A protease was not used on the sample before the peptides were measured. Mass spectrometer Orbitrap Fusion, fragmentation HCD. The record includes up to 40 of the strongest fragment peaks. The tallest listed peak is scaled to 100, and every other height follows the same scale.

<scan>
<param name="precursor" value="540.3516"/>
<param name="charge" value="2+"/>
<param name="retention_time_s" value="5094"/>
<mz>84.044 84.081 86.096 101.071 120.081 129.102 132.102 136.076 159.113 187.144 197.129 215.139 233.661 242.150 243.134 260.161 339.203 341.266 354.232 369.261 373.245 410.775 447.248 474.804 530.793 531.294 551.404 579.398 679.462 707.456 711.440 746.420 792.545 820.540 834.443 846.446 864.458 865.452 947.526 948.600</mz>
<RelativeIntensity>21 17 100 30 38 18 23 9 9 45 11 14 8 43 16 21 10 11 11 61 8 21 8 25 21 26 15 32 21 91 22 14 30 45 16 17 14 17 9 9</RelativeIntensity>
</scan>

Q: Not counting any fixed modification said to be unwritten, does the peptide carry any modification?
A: No, there is none to report.

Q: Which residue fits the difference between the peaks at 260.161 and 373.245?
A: Spacing 113.084 -> leucine or isoleucine (L/I), residue mass 113.084.

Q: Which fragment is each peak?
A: 132.10 = y1 +L | 260.16 = y2 +Q | 373.25 = y3 +I | 711.44 = y6 +PLQ | 369.26 = b3 +RLV | 233.66 = b4^2 +P | 579.40 = b5 +L | 707.46 = b6 +Q | 354.23 = b6^2 | 820.54 = b7 +I | 410.78 = b7^2 | 948.60 = b8 +Q | 474.80 = b8^2 | 242.15 = y2-18 | 243.13 = y2-17 | 341.27 = a3 | 551.40 = a5 | 679.46 = a6 | 792.55 = a7 | 197.13 = internal-VP | 339.20 = internal-PLQ | 84.04 = imm. Q-17 | 86.10 = imm. L/I | 101.07 = imm. Q

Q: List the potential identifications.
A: RLVPLQIQL, probability 0.99

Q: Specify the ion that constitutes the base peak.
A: The signal at m/z 86.096 is annotated imm. L/I: the immonium ion of leucine or isoleucine.